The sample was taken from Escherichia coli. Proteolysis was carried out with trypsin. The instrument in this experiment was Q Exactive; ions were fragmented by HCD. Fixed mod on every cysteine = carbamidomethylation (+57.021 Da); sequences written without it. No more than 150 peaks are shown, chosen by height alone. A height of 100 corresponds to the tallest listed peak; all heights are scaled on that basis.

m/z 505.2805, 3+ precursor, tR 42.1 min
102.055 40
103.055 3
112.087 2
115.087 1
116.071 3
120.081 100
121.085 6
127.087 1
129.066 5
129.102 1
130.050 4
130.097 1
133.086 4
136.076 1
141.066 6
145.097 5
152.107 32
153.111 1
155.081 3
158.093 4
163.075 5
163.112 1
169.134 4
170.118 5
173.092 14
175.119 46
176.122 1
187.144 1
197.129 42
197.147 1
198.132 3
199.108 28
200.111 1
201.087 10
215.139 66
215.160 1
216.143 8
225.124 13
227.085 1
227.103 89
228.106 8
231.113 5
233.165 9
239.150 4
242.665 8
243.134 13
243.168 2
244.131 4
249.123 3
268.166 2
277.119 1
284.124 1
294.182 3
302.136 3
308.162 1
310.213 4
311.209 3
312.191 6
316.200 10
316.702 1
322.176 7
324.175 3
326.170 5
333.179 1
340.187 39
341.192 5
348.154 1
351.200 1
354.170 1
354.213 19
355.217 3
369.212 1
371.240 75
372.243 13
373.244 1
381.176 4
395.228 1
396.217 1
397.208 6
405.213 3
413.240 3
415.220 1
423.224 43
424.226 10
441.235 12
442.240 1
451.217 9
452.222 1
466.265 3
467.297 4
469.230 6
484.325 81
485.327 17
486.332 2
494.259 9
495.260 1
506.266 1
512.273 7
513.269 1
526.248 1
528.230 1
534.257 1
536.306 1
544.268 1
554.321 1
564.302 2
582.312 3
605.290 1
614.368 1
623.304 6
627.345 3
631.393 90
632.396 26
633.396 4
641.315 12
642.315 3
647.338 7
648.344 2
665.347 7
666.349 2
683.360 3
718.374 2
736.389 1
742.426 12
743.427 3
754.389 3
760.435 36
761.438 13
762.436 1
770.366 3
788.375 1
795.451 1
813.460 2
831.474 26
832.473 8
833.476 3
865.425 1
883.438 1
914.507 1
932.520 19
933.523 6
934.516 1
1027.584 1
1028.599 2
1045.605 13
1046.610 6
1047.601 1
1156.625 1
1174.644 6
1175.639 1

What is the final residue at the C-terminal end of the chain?
Arginine, R.

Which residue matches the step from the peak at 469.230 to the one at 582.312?
Between the peaks lies a gap of 113.082, matching leucine or isoleucine (L/I), for which the residue mass is 113.084.

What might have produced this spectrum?
ELPELTAEFIK(+68.03)R
P(correct): 99%
Not ruled out: none close

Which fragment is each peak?
a1 102.055 | immonium R-17 112.087 | immonium F 120.081 | immonium F 13C 121.085 | internal TA-28 145.097 | internal TA-18 155.081 | y1-17 158.093 | internal TA 173.092 | y1 175.119 | y1 13C 176.122 | internal PE-28 199.108 | internal PE-28 13C 200.111 | internal AE 201.087 | a2 215.139 | a2 13C 216.143 | b2-18 225.124 | internal PE 227.103 | internal PE 13C 228.106 | y3^2 242.665 | b2 243.134 | y3^2 13C 243.168 | internal EF-28 249.123 | internal EF 277.119 | internal TAE-18 284.124 | internal TAE 302.136 | internal IK(+68.03) 310.213 | a3 312.191 | y4^2 316.200 | y4^2 13C 316.702 | b3-18 322.176 | b3 340.187 | b3 13C 341.192 | internal AEF 348.154 | y2-17 354.213 | y2-17 13C 355.217 | y2 371.240 | y2 13C 372.243 | y2 13C2 373.244 | internal ELTA 415.220 | a4 441.235 | a4 13C 442.240 | b4-18 451.217 | b4-18 13C 452.222 | y3-17 467.297 | b4 469.230 | y3 484.325 | y3 13C 485.327 | y3 13C2 486.332 | internal PELTA 512.273 | a5 554.321 | b5-18 564.302 | b5 582.312 | y4-17 614.368 | y10-18^2 627.345 | y4 631.393 | y4 13C 632.396 | y4 13C2 633.396 | internal PELTAE 641.315 | internal PELTAE 13C 642.315 | b6-18 665.347 | b6-18 13C 666.349 | b6 683.360 | b7-18 736.389 | y5-18 742.426 | y5-18 13C 743.427 | y5 760.435 | y5 13C 761.438 | y5 13C2 762.436 | y6-18 813.460 | y6 831.474 | y6 13C 832.473 | y6 13C2 833.476 | b8-18 865.425 | b8 883.438 | y7-18 914.507 | y7 932.520 | y7 13C 933.523 | y8-18 1027.584 | y8 1045.605 | y8 13C 1046.610 | y9-18 1156.625 | y9 1174.644 | y9 13C 1175.639

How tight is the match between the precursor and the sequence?
Using the theoretical m/z of 505.2802, one obtains an error of +0.6 ppm.